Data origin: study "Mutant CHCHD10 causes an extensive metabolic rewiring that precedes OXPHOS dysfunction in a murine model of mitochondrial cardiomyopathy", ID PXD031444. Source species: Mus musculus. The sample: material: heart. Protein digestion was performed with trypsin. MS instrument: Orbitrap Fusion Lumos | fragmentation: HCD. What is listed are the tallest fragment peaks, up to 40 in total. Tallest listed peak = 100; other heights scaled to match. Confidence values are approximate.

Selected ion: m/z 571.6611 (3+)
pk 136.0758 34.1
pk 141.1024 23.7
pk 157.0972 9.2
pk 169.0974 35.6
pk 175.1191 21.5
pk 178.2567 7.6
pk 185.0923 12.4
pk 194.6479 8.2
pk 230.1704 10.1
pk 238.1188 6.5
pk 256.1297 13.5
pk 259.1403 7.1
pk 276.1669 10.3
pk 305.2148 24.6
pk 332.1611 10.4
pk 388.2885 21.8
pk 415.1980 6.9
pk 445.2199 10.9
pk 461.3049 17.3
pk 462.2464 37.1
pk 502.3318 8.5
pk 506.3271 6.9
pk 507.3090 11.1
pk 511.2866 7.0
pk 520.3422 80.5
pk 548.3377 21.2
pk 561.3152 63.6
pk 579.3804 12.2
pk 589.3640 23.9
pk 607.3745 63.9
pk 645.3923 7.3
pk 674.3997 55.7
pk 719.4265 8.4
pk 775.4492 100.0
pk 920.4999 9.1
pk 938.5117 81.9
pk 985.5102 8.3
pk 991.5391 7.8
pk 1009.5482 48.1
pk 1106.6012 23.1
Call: SK[TMTpro]SPAYTLVWTR
Confidence: 99%
Calculated mass: 1711.9582 Da
Mass error: +1.9 ppm
Matched intensity: 67%
Cleavages seen: 8 of 11
Protein match: Basement membrane-specific heparan sulfate proteoglycan core protein (Hspg2, Q05793)
Location: 1796-1807
Organism: Mus musculus
Interpreted peaks: 175.1191 = y1 +R; 276.1669 = y2 +T; 462.2464 = y3 +W; 561.3152 = y4 +V; 674.3997 = y5 +L; 1009.5482 = y8 +AYT; 1106.6012 = y9 +P; 520.3422 = b2 +SK[TMTpro]; 607.3745 = b3 +S; 259.1403 = y2-17; 445.2199 = y3-17; 991.5391 = y8-18; 502.3318 = b2-18; 589.3640 = b3-18; 511.2866 = b7-18^2+; 579.3804 = a3; 141.1024 = internal-PA-28; 157.0972 = internal-SP-28; 169.0974 = internal-PA; 185.0923 = internal-SP; 238.1188 = internal-SPA-18; 256.1297 = internal-SPA; 332.1611 = internal-PAY; 136.0758 = immonium Y; 305.2148 = tag ion